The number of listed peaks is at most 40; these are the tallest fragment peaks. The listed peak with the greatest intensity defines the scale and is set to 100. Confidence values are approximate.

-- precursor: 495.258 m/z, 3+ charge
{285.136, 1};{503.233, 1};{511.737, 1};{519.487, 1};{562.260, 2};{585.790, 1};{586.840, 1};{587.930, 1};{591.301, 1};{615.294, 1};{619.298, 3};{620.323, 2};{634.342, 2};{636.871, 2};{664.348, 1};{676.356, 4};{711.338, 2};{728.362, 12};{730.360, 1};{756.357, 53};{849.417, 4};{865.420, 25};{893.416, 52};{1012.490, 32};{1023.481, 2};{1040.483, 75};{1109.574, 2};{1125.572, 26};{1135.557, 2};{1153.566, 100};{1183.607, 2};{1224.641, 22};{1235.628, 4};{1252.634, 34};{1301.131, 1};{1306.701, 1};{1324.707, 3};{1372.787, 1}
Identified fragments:
* 619.298 = b4
* 756.357 = b5 +H
* 893.416 = b6 +H
* 1040.483 = b7 +F
* 1153.566 = b8 +L
* 1252.634 = b9 +V
* 676.356 = b10²⁺ +V
* 511.737 = b7-H2O²⁺
* 1135.557 = b8-H2O
* 591.301 = a4
* 728.362 = a5
* 865.420 = a6
* 1012.490 = a7
* 1125.572 = a8
* 1224.641 = a9
* 285.136 = int HF
Ranking:
* FREWHHFLVVN (99%)
Calculated monoisotopic mass: 1482.7521 Da; Protein's organism: Mus musculus; Specificity: one end was not made by the enzyme; Order not shown by the fragments: F1-W4

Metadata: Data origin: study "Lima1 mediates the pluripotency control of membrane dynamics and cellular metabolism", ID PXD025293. The sample is from Mus musculus. Recorded for this sample: treatment: proximity-dependent biotinylation of Lima1 interactors; extract: anti-biotin antibody enrichment of biotinylated peptides. enzyme=trypsin. Spectrometer: timsTOF Pro. The peak lists were processed by MaxQuant, which moves fragments of known charge to their 1+ m/z.